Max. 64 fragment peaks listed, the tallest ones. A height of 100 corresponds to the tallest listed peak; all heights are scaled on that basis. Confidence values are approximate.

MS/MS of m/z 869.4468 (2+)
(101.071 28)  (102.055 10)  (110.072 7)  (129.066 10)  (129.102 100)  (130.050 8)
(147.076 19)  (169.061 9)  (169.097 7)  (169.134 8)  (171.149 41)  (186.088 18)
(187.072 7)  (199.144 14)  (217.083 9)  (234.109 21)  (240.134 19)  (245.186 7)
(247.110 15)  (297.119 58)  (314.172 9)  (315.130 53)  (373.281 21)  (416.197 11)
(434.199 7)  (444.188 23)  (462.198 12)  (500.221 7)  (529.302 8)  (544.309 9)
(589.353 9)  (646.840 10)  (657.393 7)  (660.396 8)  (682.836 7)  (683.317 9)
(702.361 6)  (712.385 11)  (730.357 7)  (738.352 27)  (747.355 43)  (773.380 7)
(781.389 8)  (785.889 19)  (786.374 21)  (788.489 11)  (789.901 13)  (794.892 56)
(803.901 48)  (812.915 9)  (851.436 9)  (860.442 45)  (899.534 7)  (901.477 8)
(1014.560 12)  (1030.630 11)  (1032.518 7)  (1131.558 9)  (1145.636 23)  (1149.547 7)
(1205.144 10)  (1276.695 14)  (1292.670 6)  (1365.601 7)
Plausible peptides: {"EGQFMDNKKASEKLL": "99%"}
Modifications: none
Formula: C75H124N20O25S
Monoisotopic mass: 1736.8767 Da
Cleavages seen: 11 of 14
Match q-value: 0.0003
Precursor neutral mass: 1736.879 Da
Stretches of unproven order: E1-G2, N7-K8, S11-E12
Labelled peaks:
* 101.071 = imm. Q
* 102.055 = a1
* 169.061 = b2-H2O
* 186.088 = internal-GQ
* 187.072 = b2
* 217.083 = internal-SE
* 245.186 = y2
* 297.119 = b3-H2O
* 315.130 = b3
* 373.281 = y3
* 444.188 = b4-H2O
* 462.198 = b4
* 589.353 = y5
* 660.396 = y6
* 683.317 = b12(2+)
* 712.385 = y12(2+)
* 738.352 = b13-H2O(2+)
* 747.355 = b13(2+)
* 788.489 = y7
* 794.892 = b14-H2O(2+)
* 803.901 = b14(2+)
* 860.442 = parent-H2O(2+)
* 1030.630 = y9
* 1145.636 = y10
* 1149.547 = b10
* 1276.695 = y11
* 1365.601 = b12

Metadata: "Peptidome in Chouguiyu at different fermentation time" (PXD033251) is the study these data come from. The sample was prepared from Siniperca chuatsi. The sample: material: fermented fish (Chouguiyu); treatment: spontaneous fermentation; time: 8 days fermentation; extract: peptide extract (0.01 M HCl, ethanol deproteinised). Enzyme field: none; sample not digested. The measurements used Q Exactive HF as the mass spectrometer and HCD for fragmentation.